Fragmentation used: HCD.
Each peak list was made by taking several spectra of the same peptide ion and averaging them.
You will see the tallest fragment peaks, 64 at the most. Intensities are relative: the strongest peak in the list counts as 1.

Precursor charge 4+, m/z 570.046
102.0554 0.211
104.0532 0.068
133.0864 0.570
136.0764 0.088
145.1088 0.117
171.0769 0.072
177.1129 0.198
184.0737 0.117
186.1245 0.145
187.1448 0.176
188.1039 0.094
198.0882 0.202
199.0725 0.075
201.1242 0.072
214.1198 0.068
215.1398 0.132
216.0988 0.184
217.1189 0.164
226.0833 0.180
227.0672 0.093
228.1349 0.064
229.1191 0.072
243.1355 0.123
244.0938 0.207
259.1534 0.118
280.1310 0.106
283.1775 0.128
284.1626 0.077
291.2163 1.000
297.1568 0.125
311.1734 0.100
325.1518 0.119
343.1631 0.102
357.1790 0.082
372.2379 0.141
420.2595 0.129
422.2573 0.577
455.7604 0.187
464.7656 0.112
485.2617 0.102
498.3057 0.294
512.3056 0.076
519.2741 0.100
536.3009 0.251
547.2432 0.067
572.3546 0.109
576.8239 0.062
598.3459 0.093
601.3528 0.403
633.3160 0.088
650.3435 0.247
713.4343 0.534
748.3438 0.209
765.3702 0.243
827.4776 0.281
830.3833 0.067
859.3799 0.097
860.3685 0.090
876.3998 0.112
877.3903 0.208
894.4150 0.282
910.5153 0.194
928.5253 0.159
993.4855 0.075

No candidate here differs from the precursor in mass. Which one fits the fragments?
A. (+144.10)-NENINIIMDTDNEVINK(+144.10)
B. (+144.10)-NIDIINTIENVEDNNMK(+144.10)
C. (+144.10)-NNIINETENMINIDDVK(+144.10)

Candidate B: (+144.10)-NIDIINTIENVEDNNMK(+144.10).

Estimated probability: 99%
Peak annotations: 291.2163 -> y1 | 422.2573 -> y2 | 536.3009 -> y3 | 650.3435 -> y4 | 765.3702 -> y5 | 894.4150 -> y6 | 993.4855 -> y7 | 259.1534 -> b1 | 372.2379 -> b2 | 713.4343 -> b5 | 827.4776 -> b6 | 928.5253 -> b7 | 519.2741 -> y3-NH3 | 633.3160 -> y4-NH3 | 748.3438 -> y5-NH3 | 876.3998 -> y6-H2O | 877.3903 -> y6-NH3 | 910.5153 -> b7-H2O | 186.1245 -> internal-NV-CO | 187.1448 -> internal-TI-CO | 188.1039 -> internal-NT-CO | 198.0882 -> internal-NT-H2O | 201.1242 -> internal-ID-CO | 214.1198 -> internal-NV | 215.1398 -> internal-TI | 216.0988 -> internal-NT | 226.0833 -> internal-EN-H2O | 228.1349 -> internal-IN | 229.1191 -> internal-ID | 243.1355 -> internal-IE | 244.0938 -> internal-EN | 325.1518 -> internal-ENV-H2O | 343.1631 -> internal-ENV | 357.1790 -> internal-IEN | 102.0554 -> imm(E) | 104.0532 -> imm(M) | 145.1088 -> tag ion